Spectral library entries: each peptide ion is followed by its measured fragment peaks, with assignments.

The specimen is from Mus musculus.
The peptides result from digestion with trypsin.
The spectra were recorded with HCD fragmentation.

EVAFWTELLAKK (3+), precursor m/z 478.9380
ion at 102.056, 1138 (a1) / ion at 103.055, 392 / ion at 110.072, 194 / ion at 120.081, 10000 (immonium F) / ion at 129.103, 4382 (y1-H2O) /
ion at 130.065, 2241 / ion at 130.086, 845 (y1-NH3) / ion at 132.081, 1024 / ion at 133.086, 300 / ion at 134.223, 187 /
ion at 135.123, 199 / ion at 136.076, 193 / ion at 138.091, 502 / ion at 147.113, 1368 (y1) / ion at 155.118, 358 /
ion at 156.102, 427 / ion at 158.060, 443 / ion at 159.092, 5459 (immonium W) / ion at 170.060, 477 / ion at 175.087, 1550 /
ion at 183.113, 6411 / ion at 185.092, 177 / ion at 187.087, 596 / ion at 191.118, 3413 (internal-AF-CO) / ion at 200.140, 1410 (internal-AK) /
ion at 201.124, 3196 (a2) / ion at 203.103, 624 (internal-TE-CO) / ion at 211.108, 753 (b2-H2O) / ion at 215.139, 184 (internal-EL-CO) / ion at 219.113, 731 (internal-AF) /
ion at 227.176, 340 (internal-LL) / ion at 229.119, 468 (b2) / ion at 231.098, 1050 (internal-TE) / ion at 243.134, 420 (internal-EL) / ion at 257.198, 384 (y2-H2O) /
ion at 260.139, 359 (internal-WT-CO) / ion at 271.108, 191 / ion at 275.208, 939 (y2) / ion at 282.145, 570 (b3-H2O) / ion at 288.134, 479 (internal-WT) /
ion at 300.156, 362 (b3) / ion at 306.160, 1332 (internal-FW-CO) / ion at 313.224, 177 (internal-LAK) / ion at 334.156, 589 (internal-FW) / ion at 344.182, 1017 (internal-TEL) /
ion at 346.245, 1403 (y3) / ion at 399.166, 177 / ion at 401.756, 480 (y7++) / ion at 415.219, 176 / ion at 457.266, 381 (internal-TELL) /
ion at 459.330, 1465 (y4) / ion at 472.286, 172 / ion at 486.281, 773 (y8-NH3++) / ion at 494.795, 504 (y8++) / ion at 510.294, 201 /
ion at 528.302, 182 / ion at 530.260, 186 (internal-WTEL) / ion at 568.329, 189 (y9++) / ion at 572.413, 1599 (y5) / ion at 683.448, 174 (y6-H2O) /
ion at 701.457, 1675 (y6) / ion at 784.492, 187 (y7-H2O) / ion at 802.504, 3315 (y7) / ion at 988.584, 1475 (y8)
Assignment confidence: 0.99

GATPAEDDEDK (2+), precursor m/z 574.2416
ion at 101.071, 2705 (a2) / ion at 102.042, 371 / ion at 102.055, 1289 (immonium E) / ion at 110.060, 1043 / ion at 110.072, 1081 /
ion at 115.087, 395 / ion at 129.066, 3599 (b2) / ion at 129.102, 5991 (y1-H2O) / ion at 130.086, 2617 (y1-NH3) / ion at 135.122, 495 /
ion at 136.076, 1646 / ion at 141.102, 5020 (internal-PA-CO) / ion at 147.113, 5322 (y1) / ion at 149.023, 1824 / ion at 153.102, 2546 /
ion at 155.081, 975 (internal-AT-H2O) / ion at 157.097, 1473 / ion at 169.097, 4927 (internal-PA) / ion at 171.113, 930 (internal-TP-CO) / ion at 173.092, 2534 (internal-AT) /
ion at 179.118, 359 / ion at 181.097, 2096 (internal-TP-H2O) / ion at 184.108, 3728 / ion at 185.092, 3730 / ion at 186.087, 363 /
ion at 187.071, 410 / ion at 193.097, 1561 / ion at 199.108, 892 (internal-TP) / ion at 201.087, 1527 (internal-AE) / ion at 202.119, 837 (a3) /
ion at 209.092, 844 / ion at 212.103, 417 (b3-H2O) / ion at 226.119, 1309 / ion at 230.114, 3782 (b3) / ion at 231.062, 427 (internal-DD) /
ion at 244.129, 438 (y2-H2O) / ion at 245.077, 913 (internal-ED) / ion at 245.114, 359 (y2-NH3) / ion at 252.135, 2024 / ion at 262.140, 7134 (y2) /
ion at 298.139, 2278 (internal-PAE) / ion at 342.093, 1489 (internal-EDD-H2O) / ion at 360.104, 1482 (internal-EDD) / ion at 373.172, 2700 (y3-H2O) / ion at 379.670, 358 /
ion at 391.183, 2020 (y3) / ion at 413.167, 2059 (internal-PAED) / ion at 420.208, 1053 / ion at 459.688, 6694 (y8++) / ion at 501.207, 436 (y9-H2O++) /
ion at 506.209, 2581 (y4) / ion at 528.194, 2881 (internal-PAEDD) / ion at 621.237, 2930 (y5) / ion at 629.240, 480 / ion at 657.237, 387 (internal-PAEDDE) /
ion at 732.266, 1505 (y6-H2O) / ion at 750.279, 5024 (y6) / ion at 758.335, 354 / ion at 772.264, 1748 / ion at 790.272, 482 /
ion at 821.316, 10000 (y7) / ion at 900.357, 363 (y8-H2O) / ion at 918.367, 8579 (y8) / ion at 929.440, 390
Assignment confidence: 0.99

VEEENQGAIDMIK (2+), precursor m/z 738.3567
ion at 102.056, 4614 (immonium E) / ion at 103.878, 782 / ion at 110.072, 1395 / ion at 113.596, 838 / ion at 119.440, 981 /
ion at 120.081, 1172 / ion at 123.592, 811 / ion at 123.815, 787 / ion at 129.103, 8564 (y1-H2O) / ion at 130.050, 997 /
ion at 130.087, 3752 (y1-NH3) / ion at 136.076, 10000 / ion at 140.666, 906 / ion at 141.653, 1030 / ion at 147.113, 7793 (y1) /
ion at 162.034, 881 / ion at 176.923, 848 / ion at 179.764, 1063 / ion at 185.165, 3599 / ion at 196.838, 1012 /
ion at 201.124, 7891 (a2) / ion at 213.160, 999 / ion at 216.800, 1034 / ion at 217.083, 1099 / ion at 229.118, 9409 (b2) /
ion at 235.144, 1074 / ion at 241.082, 1064 / ion at 259.092, 2120 / ion at 260.197, 3577 (y2) / ion at 284.210, 834 /
ion at 300.155, 1025 (internal-AID) / ion at 306.647, 948 / ion at 310.176, 4690 / ion at 336.195, 1003 / ion at 358.160, 941 (b3) /
ion at 391.237, 1715 (y3) / ion at 395.255, 1097 / ion at 438.440, 858 / ion at 442.111, 1327 / ion at 491.159, 965 /
ion at 506.263, 1957 (y4) / ion at 594.217, 1066 / ion at 604.571, 1013 / ion at 604.622, 953 / ion at 619.346, 1847 (y5) /
ion at 747.407, 3455 (y7) / ion at 751.364, 1476 / ion at 855.297, 1033 / ion at 866.255, 944 / ion at 875.457, 989 (y8) /
ion at 1020.751, 1140 / ion at 1247.571, 1048
Assignment confidence: 0.99

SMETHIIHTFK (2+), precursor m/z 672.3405
ion at 106.498, 801 / ion at 110.072, 4161 (immonium H) / ion at 116.463, 773 / ion at 120.081, 1021 (immonium F) / ion at 123.344, 1002 /
ion at 129.102, 5472 (y1-H2O) / ion at 129.790, 893 / ion at 130.025, 784 / ion at 130.086, 4596 (y1-NH3) / ion at 131.118, 4740 /
ion at 134.897, 914 / ion at 134.903, 1534 / ion at 143.082, 7893 / ion at 147.113, 6627 (y1) / ion at 191.085, 7130 (a2) /
ion at 196.854, 869 / ion at 197.128, 1709 / ion at 219.080, 3220 (b2) / ion at 225.123, 1073 / ion at 239.114, 4602 (internal-TH) /
ion at 242.150, 10000 / ion at 245.823, 875 / ion at 249.060, 888 / ion at 278.361, 848 / ion at 294.181, 1836 (y2) /
ion at 348.121, 857 (b3) / ion at 352.198, 1732 (internal-THI) / ion at 364.234, 990 (internal-HII) / ion at 435.235, 1042 / ion at 438.832, 953 /
ion at 514.278, 1021 (y4-H2O) / ion at 532.288, 1701 (y4) / ion at 568.215, 1221 (b5-H2O) / ion at 586.227, 1496 (b5) / ion at 699.311, 1266 (b6) /
ion at 722.423, 928 / ion at 1161.855, 1028 / ion at 1248.390, 1008
Assignment confidence: 0.99

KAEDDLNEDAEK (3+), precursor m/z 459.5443
ion at 101.071, 535 / ion at 101.108, 626 (a1) / ion at 102.055, 2500 (immonium E) / ion at 110.072, 2874 / ion at 120.081, 1132 /
ion at 129.066, 520 / ion at 129.103, 10000 (y1-H2O) / ion at 130.087, 4248 (y1-NH3) / ion at 136.076, 1895 / ion at 147.113, 6143 (y1) /
ion at 155.082, 1290 / ion at 155.118, 851 / ion at 159.077, 739 (internal-DA-CO) / ion at 173.093, 1010 (internal-AE-CO) / ion at 173.129, 3611 /
ion at 183.077, 720 (internal-AE-H2O) / ion at 183.113, 681 (b2-NH3) / ion at 187.072, 593 (internal-DA) / ion at 200.140, 1377 (b2) / ion at 201.087, 1343 (internal-AE) /
ion at 201.124, 733 / ion at 226.082, 538 (internal-NE-H2O) / ion at 227.066, 639 (internal-ED-H2O) / ion at 231.061, 519 (internal-DD) / ion at 231.124, 970 /
ion at 233.165, 906 / ion at 240.135, 1179 / ion at 244.094, 756 (internal-NE) / ion at 245.077, 701 (internal-ED) / ion at 258.145, 2551 (y2-H2O) /
ion at 262.140, 667 / ion at 266.162, 525 / ion at 267.109, 793 / ion at 276.156, 1442 (y2) / ion at 311.172, 1247 (b3-H2O) /
ion at 316.114, 590 (internal-AED) / ion at 324.083, 589 / ion at 329.182, 1576 (b3) / ion at 342.093, 1022 / ion at 347.193, 2441 (y3) /
ion at 359.119, 520 (internal-NED) / ion at 382.136, 598 / ion at 395.672, 1608 / ion at 398.204, 828 / ion at 409.209, 747 /
ion at 426.198, 552 (b4-H2O) / ion at 427.000, 495 / ion at 431.141, 562 (internal-AEDD) / ion at 444.209, 1809 (b4) / ion at 462.220, 1687 (y4) /
ion at 524.240, 618 / ion at 541.225, 1021 (b5-H2O) / ion at 559.236, 5850 (b5) / ion at 573.252, 631 (y5-H2O) / ion at 589.319, 591 /
ion at 591.263, 1116 (y5) / ion at 644.231, 804 / ion at 653.277, 791 / ion at 672.320, 799 (b6) / ion at 688.278, 1912 (y6-NH3) /
ion at 689.326, 662 / ion at 705.305, 1444 (y6) / ion at 718.371, 1151 / ion at 790.337, 1161
Assignment confidence: 0.99

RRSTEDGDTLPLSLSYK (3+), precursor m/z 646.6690
ion at 101.072, 869 / ion at 102.056, 816 (immonium E) / ion at 103.202, 640 / ion at 110.072, 3516 / ion at 115.673, 593 /
ion at 120.081, 1064 / ion at 129.102, 8442 (y1-H2O) / ion at 130.086, 5767 (y1-NH3) / ion at 132.194, 650 / ion at 135.538, 955 /
ion at 135.543, 863 / ion at 136.076, 8330 (immonium Y) / ion at 147.113, 10000 (y1) / ion at 148.710, 698 / ion at 156.605, 578 /
ion at 171.149, 893 / ion at 185.092, 1018 / ion at 185.164, 669 / ion at 199.145, 786 / ion at 201.123, 4661 (internal-LS) /
ion at 211.145, 696 (internal-LP) / ion at 213.676, 726 / ion at 223.108, 998 / ion at 224.896, 681 / ion at 229.118, 3169 /
ion at 251.150, 997 (b4++) / ion at 260.197, 1359 / ion at 280.167, 818 / ion at 291.060, 599 / ion at 308.830, 639 /
ion at 310.176, 3276 (y2) / ion at 320.698, 966 / ion at 353.145, 776 / ion at 373.183, 5537 (b6++) / ion at 397.209, 1268 (y3) /
ion at 410.202, 1053 / ion at 431.668, 834 / ion at 459.207, 6714 (b8++) / ion at 477.280, 2456 / ion at 500.730, 891 (b9-H2O++) /
ion at 509.731, 2922 (b9++) / ion at 530.260, 935 / ion at 543.935, 712 / ion at 552.275, 1359 / ion at 566.274, 5117 (b10++) /
ion at 671.340, 1188 (b12++) / ion at 676.084, 699 / ion at 699.855, 868 / ion at 705.849, 3040 (b13-H2O++) / ion at 714.858, 1056 (b13++) /
ion at 715.356, 1359 (b13++ iso1) / ion at 806.415, 747 / ion at 807.459, 1497 (y7) / ion at 815.419, 934 / ion at 903.149, 742 /
ion at 967.346, 742 / ion at 1183.505, 824 / ion at 1619.905, 901 / ion at 1722.236, 827
Assignment confidence: 0.99